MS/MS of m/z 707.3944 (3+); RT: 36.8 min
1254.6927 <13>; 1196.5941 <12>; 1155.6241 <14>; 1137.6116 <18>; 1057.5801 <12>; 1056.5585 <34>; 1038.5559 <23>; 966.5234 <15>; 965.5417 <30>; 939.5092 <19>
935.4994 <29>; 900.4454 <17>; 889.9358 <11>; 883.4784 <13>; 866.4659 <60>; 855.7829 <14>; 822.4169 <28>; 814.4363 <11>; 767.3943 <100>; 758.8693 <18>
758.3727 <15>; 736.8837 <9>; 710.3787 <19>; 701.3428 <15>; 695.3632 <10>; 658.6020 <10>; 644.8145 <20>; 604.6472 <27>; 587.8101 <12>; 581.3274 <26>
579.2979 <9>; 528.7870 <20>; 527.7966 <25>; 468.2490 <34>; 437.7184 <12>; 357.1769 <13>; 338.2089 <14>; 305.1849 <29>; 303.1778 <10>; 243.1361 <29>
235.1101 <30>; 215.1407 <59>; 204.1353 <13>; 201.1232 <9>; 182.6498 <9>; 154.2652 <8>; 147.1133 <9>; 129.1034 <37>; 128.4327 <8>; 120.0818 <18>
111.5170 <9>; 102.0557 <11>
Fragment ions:
| m/z | ion |
|---|---|
| 147.11 | y1 |
| 204.14 | y2 |
| 305.18 | y3 |
| 468.25 | y4 |
| 581.33 | y5 |
| 710.38 | y6 |
| 767.39 | y7 |
| 866.47 | y8 |
| 965.54 | y9 |
| 939.51 | y17²⁺ |
| 243.14 | b2 |
| 1056.56 | b9 |
| 528.79 | b9²⁺ |
| 1155.62 | b10 |
| 1254.69 | b11 |
| 129.10 | y1-H2O |
| 338.21 | b3-H2O |
| 695.36 | b6-NH3 |
| 1038.56 | b9-H2O |
| 1137.61 | b10-H2O |
| 102.06 | a1 |
| 215.14 | a2 |
| 357.18 | internal-IEN |
Call: EIIENITKDVVVGEIYTGK
Confidence: 99%
Competing matches: none
Mass error: +9.5 ppm; Matched intensity: 59%; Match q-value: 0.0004; Protein match: Polyribonucleotide nucleotidyltransferase (pnp, A0A1M6B5I4); Location: 621-639; Measured neutral mass: 2119.161 Da; Peptide ends: one end was not made by the enzyme; Residues the ladder does not order: E1-I2, I3-D9

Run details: The sample was taken from Desulfofundulus sp. TPOSR. Experimental condition: strain: TPOSR (DSM 110707); genome: GCF_011393055.1; material: cells; time: mid-exponential phase. Proteolysis was carried out with trypsin. Data were collected with HCD fragmentation on Orbitrap Exploris 480.